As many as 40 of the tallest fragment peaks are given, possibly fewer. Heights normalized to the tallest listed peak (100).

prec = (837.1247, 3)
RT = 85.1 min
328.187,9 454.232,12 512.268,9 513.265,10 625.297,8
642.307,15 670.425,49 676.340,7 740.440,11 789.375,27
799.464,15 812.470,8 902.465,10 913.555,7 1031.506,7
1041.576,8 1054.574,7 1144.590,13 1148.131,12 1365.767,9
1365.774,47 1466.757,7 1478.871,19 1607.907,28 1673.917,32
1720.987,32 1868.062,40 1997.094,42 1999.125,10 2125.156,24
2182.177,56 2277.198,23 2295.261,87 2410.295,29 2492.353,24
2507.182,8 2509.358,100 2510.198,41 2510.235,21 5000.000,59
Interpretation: VDLGQEFIELPQVELEPGGALKK [99%]
Calculated monoisotopic mass: 2508.3476 Da | Error: +1.9 ppm | Explained intensity: 70% | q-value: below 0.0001 | Stretches of unproven order: P11-L15, P17-K23
Identified fragments: 328.187 b3+, 454.232 int. PQVE, 513.265 b5+, 642.307 b6+, 670.425 y7+, 789.375 b7+, 799.464 y8+, 902.465 b8+, 1031.506 b9+, 1054.574 y19-NH3++, 1144.590 b10+, 1148.131 y21++, 1365.774 y13+, 1478.871 y14+, 1607.907 y15+, 1720.987 y16+, 1868.062 y17+, 1997.094 y18+, 2125.156 y19+, 2182.177 y20+, 2295.261 y21+, 2410.295 y22+, 2509.358 parent+

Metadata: Origin (species): Adineta vaga. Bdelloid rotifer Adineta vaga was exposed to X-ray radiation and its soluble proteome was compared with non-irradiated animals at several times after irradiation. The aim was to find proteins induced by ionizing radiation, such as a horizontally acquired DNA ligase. Conditions of this sample: material: whole animal soluble protein extract. The peptides result from digestion with trypsin. Acquisition was done on timsTOF Pro.